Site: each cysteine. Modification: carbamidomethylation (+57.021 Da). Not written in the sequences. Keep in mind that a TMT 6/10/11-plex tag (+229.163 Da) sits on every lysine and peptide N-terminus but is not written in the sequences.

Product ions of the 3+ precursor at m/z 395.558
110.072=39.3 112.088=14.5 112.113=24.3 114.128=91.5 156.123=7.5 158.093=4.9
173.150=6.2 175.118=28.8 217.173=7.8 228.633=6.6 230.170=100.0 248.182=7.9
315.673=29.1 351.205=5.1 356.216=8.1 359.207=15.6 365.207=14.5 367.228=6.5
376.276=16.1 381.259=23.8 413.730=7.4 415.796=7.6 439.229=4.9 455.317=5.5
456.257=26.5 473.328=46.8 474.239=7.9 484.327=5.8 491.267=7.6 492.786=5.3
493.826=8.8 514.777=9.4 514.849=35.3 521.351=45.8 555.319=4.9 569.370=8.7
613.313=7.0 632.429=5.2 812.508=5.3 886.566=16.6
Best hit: EDRVPPSR
Match confidence: secure, 99%
Other candidates: nothing close
Modifications: only the fixed ones
Formula: C47[13C]4H86N15[15N]O16
Cleavages seen: 6 of 7
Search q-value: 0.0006
Protein match: Fibronectin (FN1, A0ABI7ZUC0)
Position in protein: 1494-1501
Organism: Felis catus
Measured neutral mass: 1183.652 Da
Residues the ladder does not order: P6-S7
Fragment assignments: 112.09 immonium R-NH3 | 158.09 y(1)-NH3 | 175.12 y(1) | 228.63 y(4)++ | 230.17 whole tag | 315.67 b(3)++ | 356.22 y(6)++ | 359.21 b(1) | 365.21 b(4)++ | 413.73 b(5)++ | 439.23 y(4)-NH3 | 456.26 y(4) | 474.24 b(2) | 555.32 y(5) | 613.31 b(3)-NH3

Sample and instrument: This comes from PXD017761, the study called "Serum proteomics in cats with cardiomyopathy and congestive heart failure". The sample originates from Felis catus. Sample details: material: serum. The proteins underwent trypsin digestion. MS used: Q Exactive.